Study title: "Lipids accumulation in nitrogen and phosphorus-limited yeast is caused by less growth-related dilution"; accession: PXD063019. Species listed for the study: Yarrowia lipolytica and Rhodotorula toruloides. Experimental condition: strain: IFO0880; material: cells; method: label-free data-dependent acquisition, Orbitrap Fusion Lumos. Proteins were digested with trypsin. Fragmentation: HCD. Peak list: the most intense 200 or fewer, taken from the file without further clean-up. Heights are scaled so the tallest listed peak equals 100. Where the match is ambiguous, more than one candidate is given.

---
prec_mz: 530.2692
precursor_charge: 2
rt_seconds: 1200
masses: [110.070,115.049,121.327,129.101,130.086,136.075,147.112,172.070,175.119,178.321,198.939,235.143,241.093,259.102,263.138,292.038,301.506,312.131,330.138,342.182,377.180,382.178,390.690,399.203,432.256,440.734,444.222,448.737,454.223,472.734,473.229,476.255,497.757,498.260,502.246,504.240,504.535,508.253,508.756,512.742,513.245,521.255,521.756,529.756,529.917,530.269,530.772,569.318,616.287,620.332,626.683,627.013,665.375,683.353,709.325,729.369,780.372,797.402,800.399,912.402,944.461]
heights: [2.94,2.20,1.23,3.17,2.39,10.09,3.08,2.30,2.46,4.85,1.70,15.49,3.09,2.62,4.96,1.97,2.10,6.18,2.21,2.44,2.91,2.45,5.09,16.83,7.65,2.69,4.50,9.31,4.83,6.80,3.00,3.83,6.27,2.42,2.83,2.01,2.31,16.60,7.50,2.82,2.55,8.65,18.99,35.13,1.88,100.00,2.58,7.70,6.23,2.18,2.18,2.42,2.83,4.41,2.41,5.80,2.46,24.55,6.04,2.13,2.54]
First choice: YVNNHGLSR - 98%
Mods: none
Elemental formula: C45H70N16O14
Calculated mass: 1058.5257 Da
Precursor error: -1.8 ppm
Matched intensity: 56%
Specificity: one end was not made by the enzyme
Order taken from the database: G6-S8
Labelled peaks: 110.070 imm. H, 136.075 imm. Y, 175.119 y1, 235.143 a2, 263.138 b2, 342.182 y6^2, 377.180 b3, 390.690 b7-H2O^2, 399.203 y7^2, 432.256 y4, 448.737 y8^2, 521.756 parent-NH3^2, 530.269 parent^2, 530.772 parent^2+i, 569.318 y5, 683.353 y6, 780.372 b7-H2O, 797.402 y7